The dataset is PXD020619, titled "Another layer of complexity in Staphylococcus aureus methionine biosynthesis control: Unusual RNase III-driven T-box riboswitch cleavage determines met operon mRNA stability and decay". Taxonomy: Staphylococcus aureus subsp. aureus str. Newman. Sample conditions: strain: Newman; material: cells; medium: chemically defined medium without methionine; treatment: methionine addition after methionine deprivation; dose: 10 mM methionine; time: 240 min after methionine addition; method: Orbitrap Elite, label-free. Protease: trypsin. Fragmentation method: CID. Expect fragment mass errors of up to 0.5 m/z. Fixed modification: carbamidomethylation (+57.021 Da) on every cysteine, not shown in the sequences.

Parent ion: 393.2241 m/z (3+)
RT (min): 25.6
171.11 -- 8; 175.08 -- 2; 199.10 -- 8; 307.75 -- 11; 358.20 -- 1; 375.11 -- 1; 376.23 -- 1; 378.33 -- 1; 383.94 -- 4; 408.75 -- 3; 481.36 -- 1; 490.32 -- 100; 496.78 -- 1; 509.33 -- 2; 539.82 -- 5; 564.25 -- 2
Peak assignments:
490.32: y8^2
307.75: y5^2
171.11: a2
199.10: b2
539.82: y9^2
408.75: y7^2
564.25: b5
Sequence: VVYSDPTLKR
Conf.: 99%
PTMs: none
Elemental formula: C53H88N14O16
Matched intensity: 90%
Bonds covered: 4 of 9
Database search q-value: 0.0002
Source protein: Aminopeptidase PepS (pepS, A0A0H3K9D2)
Organism: Staphylococcus aureus
Order not shown by the fragments: S4-D5, P6-R10